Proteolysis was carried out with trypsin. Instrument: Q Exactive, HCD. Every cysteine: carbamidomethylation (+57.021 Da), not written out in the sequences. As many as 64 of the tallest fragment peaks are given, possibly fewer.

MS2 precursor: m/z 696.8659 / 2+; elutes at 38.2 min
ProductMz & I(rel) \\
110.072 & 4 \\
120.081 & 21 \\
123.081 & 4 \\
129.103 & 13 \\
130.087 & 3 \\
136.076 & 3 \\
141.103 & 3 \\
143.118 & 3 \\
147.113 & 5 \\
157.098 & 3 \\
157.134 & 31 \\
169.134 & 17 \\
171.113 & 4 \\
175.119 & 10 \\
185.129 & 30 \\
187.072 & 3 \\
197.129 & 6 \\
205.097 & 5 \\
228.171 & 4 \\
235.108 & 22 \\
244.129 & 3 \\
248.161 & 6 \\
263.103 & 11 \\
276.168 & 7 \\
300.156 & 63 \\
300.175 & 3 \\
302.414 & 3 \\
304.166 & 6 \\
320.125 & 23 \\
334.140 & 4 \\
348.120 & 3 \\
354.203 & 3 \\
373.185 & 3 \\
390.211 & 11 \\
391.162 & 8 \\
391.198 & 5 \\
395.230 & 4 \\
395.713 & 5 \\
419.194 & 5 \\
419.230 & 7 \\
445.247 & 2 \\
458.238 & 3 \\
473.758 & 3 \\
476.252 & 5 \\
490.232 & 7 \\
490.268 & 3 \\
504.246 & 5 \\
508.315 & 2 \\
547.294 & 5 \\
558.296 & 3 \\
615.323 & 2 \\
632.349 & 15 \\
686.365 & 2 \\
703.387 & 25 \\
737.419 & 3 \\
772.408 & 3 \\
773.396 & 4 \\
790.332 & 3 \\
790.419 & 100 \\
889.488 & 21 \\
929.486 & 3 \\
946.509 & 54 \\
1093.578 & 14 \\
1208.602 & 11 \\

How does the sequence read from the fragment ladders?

The 2+ precursor at m/z 696.8659 corresponds to a neutral mass of 1391.717 Da.

From a start of water plus a proton (19.018), the y ions read from the C-terminal end:
y1 175.119: +156.101 = R
y2 276.168: +101.049 = T
y3 390.211: +114.043 = N
y? 632.349: +242.138 = maybe E + L/I, or K + N; order not shown
y? 703.387: +71.038 = A
y? 790.419: +87.032 = S
y? 889.488: +99.069 = V
y? 946.509: +57.021 = G
y? 1093.578: +147.069 = F
y? 1208.602: +115.024 = D
Going from the last y ion to the whole peptide (MH+): 184.12 = maybe A + L/I; order not shown

Starting from a proton (1.007), the b series reads from the N-terminus:
b2 185.129: +184.122 = maybe A + L/I; order not shown
b3 300.156: +115.027 = D
b5 504.246: +204.090 = maybe F + G; order not shown

From these steps alone: {184.122}DFGVSA{242.138}NTR.

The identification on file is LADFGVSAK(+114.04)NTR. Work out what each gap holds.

184.122 Da is LA, whose residues add up to 184.121.
242.138 Da is K(+114.04), whose residues add up to 242.138.
The whole peptide comes to 1391.716 Da, against 1391.717 measured.

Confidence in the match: almost certain
Fragment annotation:
m/z 790.419: y6
m/z 300.156: b3
m/z 946.509: y8
m/z 157.134: a2
m/z 185.129: b2
m/z 703.387: y5
m/z 320.125: int(DFG)
m/z 235.108: int(DF-CO)
m/z 120.081: imm(F)
m/z 889.488: y7
m/z 632.349: y4
m/z 1093.578: y9
m/z 129.103: int(GV-CO)
m/z 263.103: int(DF)
m/z 390.211: y3
m/z 1208.602: y10
m/z 175.119: y1
m/z 391.162: int(ADFG)
m/z 276.168: y2
m/z 304.166: int(FGV)
m/z 391.198: int(FGVS)
m/z 205.097: int(FG)
m/z 547.294: y9²⁺
m/z 504.246: b5
m/z 476.252: a5
m/z 419.194: int(DFGV)
m/z 395.713: y6²⁺
m/z 773.396: y6-NH3
m/z 334.140: int(ADF)
m/z 187.072: int(AD)
m/z 929.486: y8-NH3
m/z 473.758: y8²⁺
m/z 157.098: int(GV)
m/z 458.238: int(K(+114.04)NT)
m/z 772.408: y6-H2O
m/z 244.129: int(GVS)
m/z 373.185: y3-NH3
m/z 686.365: y5-NH3
m/z 445.247: y7²⁺
m/z 615.323: y4-NH3